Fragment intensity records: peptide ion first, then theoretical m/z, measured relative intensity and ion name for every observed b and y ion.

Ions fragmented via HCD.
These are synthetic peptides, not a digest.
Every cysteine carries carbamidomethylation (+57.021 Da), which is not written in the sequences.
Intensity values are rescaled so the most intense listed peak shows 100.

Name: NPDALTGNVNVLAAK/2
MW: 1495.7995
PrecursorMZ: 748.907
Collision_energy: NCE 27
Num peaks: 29
147.113 6 y1
212.103 24 b2
218.150 11 y2
289.187 18 y3
327.130 10 b3
398.167 55 b4
402.271 15 y4
493.785 2 y10^2
501.340 4 y5
511.251 27 b5
550.327 2 y11^2
585.846 1 y12^2
612.299 17 b6
615.382 12 y6
669.320 2 b7
691.886 32 y14^2
714.451 9 y7
783.363 2 b8
828.494 12 y8
882.432 4 b9
885.515 71 y9
986.563 100 y10
996.474 2 b10
1095.543 5 b11
1099.647 44 y11
1170.684 27 y12
1208.627 1 b12
1279.664 2 b13
1285.711 10 y13

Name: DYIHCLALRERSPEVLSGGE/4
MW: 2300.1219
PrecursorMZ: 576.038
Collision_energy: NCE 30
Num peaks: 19
148.060 100 y1
205.082 34 y2
262.103 7 y3
279.098 23 b2
392.182 3 b3
571.792 8 b9^2
580.954 13 b14^3
613.977 38 b15^3
637.323 12 y17^3
651.672 39 b16^3
675.018 46 y18^3
680.683 60 b17^3
699.690 47 b18^3
714.364 5 b11^2
718.697 83 b19^3
750.394 10 y14^2
870.928 13 b14^2
920.462 33 b15^2
977.004 21 b16^2

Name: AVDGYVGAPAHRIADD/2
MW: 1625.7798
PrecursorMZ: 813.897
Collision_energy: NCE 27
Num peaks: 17
171.113 7 b2
343.161 11 b4
506.225 45 b5
561.289 16 y11^2
589.294 10 y5
605.293 9 b6
654.346 15 b13^2
662.314 8 b7
671.331 23 y13^2
689.865 15 b14^2
728.844 39 y14^2
733.352 13 b8
747.378 22 b15^2
894.443 91 y8
965.480 17 y9
1022.501 100 y10
1121.570 41 y11

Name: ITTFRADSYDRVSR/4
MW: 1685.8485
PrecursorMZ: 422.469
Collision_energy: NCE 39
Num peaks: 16
175.119 73 y1
215.139 12 b2
259.164 63 y4^2
262.151 34 y2
316.677 5 y5^2
361.219 30 y3
398.209 4 y6^2
408.874 4 y10^3
441.725 100 y7^2
457.897 10 y11^3
491.580 32 y12^3
499.239 13 y8^2
504.920 7 b13^3
517.320 2 y4
525.262 58 y13^3
534.757 34 y9^2

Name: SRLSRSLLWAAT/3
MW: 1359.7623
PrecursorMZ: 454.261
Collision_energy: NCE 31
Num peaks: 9
120.066 38 y1
191.103 7 y2
344.198 3 b6^2
400.741 5 b7^2
457.283 31 b8^2
550.322 77 b9^2
585.841 100 b10^2
621.359 26 b11^2
913.558 3 b8

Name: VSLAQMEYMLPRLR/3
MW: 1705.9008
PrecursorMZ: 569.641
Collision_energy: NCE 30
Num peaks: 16
175.119 7 y1
187.108 16 b2
288.203 1 y2
300.192 3 b3
327.724 2 y5^2
371.229 2 b4
393.244 2 y6^2
474.776 10 y7^2
539.297 11 y8^2
541.357 3 y4
604.818 37 y9^2
668.847 55 y10^2
704.365 100 y11^2
760.907 64 y12^2
804.423 76 y13^2
948.545 1 y7

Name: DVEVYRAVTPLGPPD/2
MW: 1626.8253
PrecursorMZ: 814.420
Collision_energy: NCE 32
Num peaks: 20
215.103 7 b2
231.098 31 y2
328.150 100 y3
344.145 9 b3
385.172 27 y4
443.214 3 b4
498.256 1 y5
595.309 30 y6
650.848 2 b12^2
696.356 18 y7
762.378 6 b6
833.415 5 b7
932.484 22 b8
1022.563 3 y10
1033.531 36 b9
1185.626 8 y11
1243.668 24 b11
1284.695 3 y12
1300.690 55 b12
1413.737 1 y13